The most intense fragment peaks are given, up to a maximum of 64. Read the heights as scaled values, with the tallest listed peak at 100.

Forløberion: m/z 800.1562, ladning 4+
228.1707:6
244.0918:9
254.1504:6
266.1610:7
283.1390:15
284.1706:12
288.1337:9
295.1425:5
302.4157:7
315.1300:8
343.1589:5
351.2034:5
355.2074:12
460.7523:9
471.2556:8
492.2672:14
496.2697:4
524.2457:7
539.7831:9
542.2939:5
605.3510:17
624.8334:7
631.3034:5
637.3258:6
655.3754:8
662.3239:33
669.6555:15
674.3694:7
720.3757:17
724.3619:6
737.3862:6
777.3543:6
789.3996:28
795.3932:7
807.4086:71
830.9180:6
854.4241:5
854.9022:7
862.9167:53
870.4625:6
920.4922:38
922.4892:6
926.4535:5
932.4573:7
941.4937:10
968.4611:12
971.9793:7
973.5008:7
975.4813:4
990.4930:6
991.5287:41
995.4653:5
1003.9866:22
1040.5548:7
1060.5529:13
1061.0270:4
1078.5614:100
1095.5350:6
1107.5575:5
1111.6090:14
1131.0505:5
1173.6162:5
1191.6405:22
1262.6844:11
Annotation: 284.1706 y2 | 355.2074 y3 | 492.2672 y4 | 605.3510 y5 | 720.3757 y6 | 807.4086 y7 | 920.4922 y8 | 460.7523 y8²⁺ | 991.5287 y9 | 496.2697 y9²⁺ | 1078.5614 y10 | 539.7831 y10²⁺ | 1191.6405 y11 | 1262.6844 y12 | 737.3862 y14²⁺ | 975.4813 y18²⁺ | 228.1707 b2 | 471.2556 b4 | 542.2939 b5 | 655.3754 b6 | 870.4625 b8 | 941.4937 b9 | 1111.6090 b11 | 624.8334 b12²⁺ | 674.3694 b13²⁺ | 789.3996 b15²⁺ | 862.9167 b16²⁺ | 968.4611 b18²⁺ | 1003.9866 b19²⁺ | 669.6555 b19³⁺ | 266.1610 y2-H2O | 1060.5529 y10-H2O | 995.4653 b19-NH3²⁺ | 1095.5350 b21-NH3²⁺ | 1131.0505 b22-NH3²⁺ | 244.0918 int AD[Carbamidomethyl] | 283.1390 int PNA | 315.1300 int AD[Carbamidomethyl]A | 343.1589 int VAD[Carbamidomethyl]
What it could be: {"KVAD[Carbamidomethyl]ALTNAVAHVDDM[Oxidation]PNALSALSDLHAHK": 0.35, "K[Carbamidomethyl]VADALTNAVAHVDDM[Oxidation]PNALSALSDLHAHK": 0.20, "[Carbamidomethyl]-KVADALTNAVAHVDDM[Oxidation]PNALSALSDLHAHK": 0.20}

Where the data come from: Species of origin: Homo sapiens. Sample details: material: wound fluid; clinical group: fingertip amputation wound; treatment: silicone finger cap. Proteins were cut into peptides with trypsin. The instrument used was Q Exactive HF.